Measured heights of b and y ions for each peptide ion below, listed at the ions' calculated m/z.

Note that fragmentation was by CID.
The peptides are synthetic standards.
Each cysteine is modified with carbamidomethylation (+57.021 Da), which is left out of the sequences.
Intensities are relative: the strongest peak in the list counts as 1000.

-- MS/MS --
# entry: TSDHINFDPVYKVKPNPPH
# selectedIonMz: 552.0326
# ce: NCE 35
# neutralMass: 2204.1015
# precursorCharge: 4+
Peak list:
m/z = 253.130 relInt = 10 ion = y2
m/z = 350.182 relInt = 30 ion = y3
m/z = 360.538 relInt = 30 ion = y9+++
m/z = 393.561 relInt = 20 ion = y10+++
m/z = 394.724 relInt = 20 ion = y7++
m/z = 425.912 relInt = 1000 ion = y11+++
m/z = 441.173 relInt = 20 ion = b4
m/z = 458.772 relInt = 40 ion = y8++
m/z = 464.225 relInt = 20 ion = y4
m/z = 465.701 relInt = 40 ion = b8++
m/z = 506.253 relInt = 30 ion = b13+++
m/z = 513.277 relInt = 20 ion = y13+++
m/z = 514.228 relInt = 50 ion = b9++
m/z = 540.303 relInt = 90 ion = y9++
m/z = 561.278 relInt = 30 ion = y5
m/z = 588.986 relInt = 20 ion = y15+++
m/z = 589.838 relInt = 50 ion = y10++
m/z = 634.672 relInt = 60 ion = y16+++
m/z = 638.364 relInt = 220 ion = y11++
m/z = 651.667 relInt = 10 ion = b17+++
m/z = 668.300 relInt = 30 ion = b6
m/z = 673.015 relInt = 40 ion = y17+++
m/z = 684.018 relInt = 20 ion = b18+++
m/z = 689.373 relInt = 30 ion = y6
m/z = 695.878 relInt = 20 ion = y12++
m/z = 702.025 relInt = 30 ion = y18+++
m/z = 769.412 relInt = 20 ion = y13++
m/z = 788.441 relInt = 30 ion = y7
m/z = 815.368 relInt = 20 ion = b7
m/z = 826.433 relInt = 10 ion = y14++
m/z = 930.395 relInt = 190 ion = b8

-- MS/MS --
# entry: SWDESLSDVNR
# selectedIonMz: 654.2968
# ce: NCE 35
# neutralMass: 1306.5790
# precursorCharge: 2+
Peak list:
m/z = 274.119 relInt = 270 ion = b2
m/z = 289.162 relInt = 180 ion = y2
m/z = 388.230 relInt = 110 ion = y3
m/z = 389.146 relInt = 140 ion = b3
m/z = 503.257 relInt = 380 ion = y4
m/z = 517.741 relInt = 10 ion = y9++
m/z = 518.188 relInt = 200 ion = b4
m/z = 590.289 relInt = 1000 ion = y5
m/z = 605.220 relInt = 130 ion = b5
m/z = 610.781 relInt = 20 ion = y10++
m/z = 703.373 relInt = 290 ion = y6
m/z = 718.304 relInt = 240 ion = b6
m/z = 790.405 relInt = 430 ion = y7
m/z = 805.336 relInt = 120 ion = b7
m/z = 919.448 relInt = 240 ion = y8
m/z = 920.363 relInt = 190 ion = b8
m/z = 1019.432 relInt = 120 ion = b9
m/z = 1034.475 relInt = 720 ion = y9
m/z = 1133.475 relInt = 60 ion = b10

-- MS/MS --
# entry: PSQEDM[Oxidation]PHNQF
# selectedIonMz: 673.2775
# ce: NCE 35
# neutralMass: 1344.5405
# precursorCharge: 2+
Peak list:
m/z = 294.145 relInt = 24 ion = y2
m/z = 313.151 relInt = 71 ion = b3
m/z = 395.171 relInt = 24 ion = y6++
m/z = 408.188 relInt = 106 ion = y3
m/z = 442.193 relInt = 141 ion = b4
m/z = 469.687 relInt = 47 ion = b8++
m/z = 517.206 relInt = 94 ion = y8++
m/z = 526.709 relInt = 165 ion = b9++
m/z = 545.247 relInt = 341 ion = y4
m/z = 557.220 relInt = 929 ion = b5
m/z = 581.235 relInt = 141 ion = y9++
m/z = 590.738 relInt = 1000 ion = b10++
m/z = 624.751 relInt = 412 ion = y10++
m/z = 642.299 relInt = 965 ion = y5
m/z = 704.256 relInt = 271 ion = b6
m/z = 789.335 relInt = 635 ion = y6
m/z = 801.308 relInt = 24 ion = b7
m/z = 904.362 relInt = 282 ion = y7
m/z = 938.367 relInt = 118 ion = b8
m/z = 1033.404 relInt = 141 ion = y8
m/z = 1052.410 relInt = 153 ion = b9
m/z = 1161.463 relInt = 47 ion = y9
m/z = 1248.495 relInt = 106 ion = y10

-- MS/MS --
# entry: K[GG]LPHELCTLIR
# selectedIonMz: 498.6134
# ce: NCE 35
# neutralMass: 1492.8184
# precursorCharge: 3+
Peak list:
m/z = 175.119 relInt = 20 ion = y1
m/z = 288.203 relInt = 50 ion = y2
m/z = 295.674 relInt = 50 ion = b4++
m/z = 331.686 relInt = 60 ion = y5++
m/z = 356.229 relInt = 140 ion = b2
m/z = 360.195 relInt = 180 ion = b5++
m/z = 388.228 relInt = 40 ion = y6++
m/z = 401.287 relInt = 70 ion = y3
m/z = 416.737 relInt = 140 ion = b6++
m/z = 453.282 relInt = 10 ion = b3
m/z = 502.335 relInt = 40 ion = y4
m/z = 521.279 relInt = 90 ion = y8++
m/z = 547.277 relInt = 30 ion = b8++
m/z = 569.805 relInt = 1000 ion = y9++
m/z = 590.341 relInt = 70 ion = b4
m/z = 603.819 relInt = 60 ion = b9++
m/z = 626.348 relInt = 40 ion = y10++
m/z = 660.361 relInt = 20 ion = b10++
m/z = 662.365 relInt = 210 ion = y5
m/z = 719.383 relInt = 50 ion = b5
m/z = 775.449 relInt = 90 ion = y6
m/z = 832.468 relInt = 20 ion = b6
m/z = 904.492 relInt = 50 ion = y7

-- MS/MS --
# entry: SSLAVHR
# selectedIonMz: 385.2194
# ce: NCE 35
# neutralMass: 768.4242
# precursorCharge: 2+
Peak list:
m/z = 175.071 relInt = 250 ion = b2
m/z = 241.645 relInt = 60 ion = y4++
m/z = 288.155 relInt = 220 ion = b3
m/z = 298.187 relInt = 900 ion = y5++
m/z = 312.178 relInt = 400 ion = y2
m/z = 341.703 relInt = 280 ion = y6++
m/z = 359.193 relInt = 280 ion = b4
m/z = 411.246 relInt = 760 ion = y3
m/z = 458.261 relInt = 80 ion = b5
m/z = 482.283 relInt = 1000 ion = y4
m/z = 595.320 relInt = 510 ion = b6
m/z = 682.399 relInt = 40 ion = y6

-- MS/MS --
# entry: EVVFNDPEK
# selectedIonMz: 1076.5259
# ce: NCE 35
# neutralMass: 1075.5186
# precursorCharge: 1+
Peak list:
m/z = 328.187 relInt = 40 ion = b3
m/z = 373.208 relInt = 1000 ion = y3
m/z = 475.255 relInt = 40 ion = b4
m/z = 488.235 relInt = 210 ion = y4
m/z = 589.298 relInt = 20 ion = b5
m/z = 602.278 relInt = 270 ion = y5
m/z = 704.325 relInt = 210 ion = b6
m/z = 749.346 relInt = 650 ion = y6
m/z = 848.415 relInt = 490 ion = y7
m/z = 930.420 relInt = 90 ion = b8
m/z = 947.483 relInt = 140 ion = y8

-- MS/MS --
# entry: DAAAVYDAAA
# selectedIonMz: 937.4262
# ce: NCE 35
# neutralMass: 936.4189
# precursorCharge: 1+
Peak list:
m/z = 428.214 relInt = 30 ion = b5
m/z = 510.219 relInt = 30 ion = y5
m/z = 591.277 relInt = 50 ion = b6
m/z = 609.288 relInt = 20 ion = y6
m/z = 706.304 relInt = 70 ion = b7
m/z = 751.362 relInt = 20 ion = y8
m/z = 777.341 relInt = 340 ion = b8
m/z = 822.399 relInt = 20 ion = y9
m/z = 848.378 relInt = 1000 ion = b9

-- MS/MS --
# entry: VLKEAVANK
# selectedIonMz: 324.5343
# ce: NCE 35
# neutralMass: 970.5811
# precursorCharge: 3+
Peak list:
m/z = 213.160 relInt = 261 ion = b2
m/z = 216.134 relInt = 87 ion = y4++
m/z = 261.156 relInt = 43 ion = y2
m/z = 271.171 relInt = 43 ion = b5++
m/z = 332.193 relInt = 391 ion = y3
m/z = 380.222 relInt = 913 ion = y7++
m/z = 431.261 relInt = 87 ion = y4
m/z = 436.764 relInt = 1000 ion = y8++
m/z = 541.334 relInt = 87 ion = b5

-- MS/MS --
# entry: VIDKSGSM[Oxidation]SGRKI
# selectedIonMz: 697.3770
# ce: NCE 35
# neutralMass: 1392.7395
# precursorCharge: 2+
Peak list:
m/z = 328.187 relInt = 59 ion = b3
m/z = 456.282 relInt = 59 ion = b4
m/z = 473.319 relInt = 118 ion = y4
m/z = 533.787 relInt = 1000 ion = y10++
m/z = 543.314 relInt = 177 ion = b5
m/z = 560.352 relInt = 118 ion = y5
m/z = 591.301 relInt = 824 ion = y11++
m/z = 631.830 relInt = 588 ion = b12++
m/z = 647.843 relInt = 294 ion = y12++
m/z = 794.419 relInt = 59 ion = y7
m/z = 851.440 relInt = 294 ion = y8
m/z = 938.472 relInt = 765 ion = y9
m/z = 1134.557 relInt = 118 ion = b11
m/z = 1181.594 relInt = 177 ion = y11

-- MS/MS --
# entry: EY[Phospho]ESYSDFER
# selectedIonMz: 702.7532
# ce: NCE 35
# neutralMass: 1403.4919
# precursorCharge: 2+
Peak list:
m/z = 304.162 relInt = 20 ion = y2
m/z = 373.080 relInt = 50 ion = b2
m/z = 451.230 relInt = 20 ion = y3
m/z = 516.717 relInt = 1000 ion = y8++
m/z = 566.257 relInt = 30 ion = y4
m/z = 638.232 relInt = 10 ion = y9++
m/z = 653.289 relInt = 110 ion = y5
m/z = 816.352 relInt = 30 ion = y6
m/z = 903.384 relInt = 30 ion = y7
m/z = 1032.427 relInt = 70 ion = y8
m/z = 1230.387 relInt = 10 ion = b9

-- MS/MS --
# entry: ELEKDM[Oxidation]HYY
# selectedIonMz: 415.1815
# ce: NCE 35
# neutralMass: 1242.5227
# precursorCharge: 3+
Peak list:
m/z = 182.081 relInt = 110 ion = y1
m/z = 241.605 relInt = 20 ion = y3++
m/z = 315.123 relInt = 30 ion = y4++
m/z = 345.145 relInt = 20 ion = y2
m/z = 372.177 relInt = 160 ion = b3
m/z = 381.671 relInt = 20 ion = b6++
m/z = 436.684 relInt = 1000 ion = y6++
m/z = 482.203 relInt = 50 ion = y3
m/z = 500.271 relInt = 10 ion = b4
m/z = 501.205 relInt = 410 ion = y7++
m/z = 531.732 relInt = 60 ion = b8++
m/z = 629.239 relInt = 20 ion = y4
m/z = 744.266 relInt = 10 ion = y5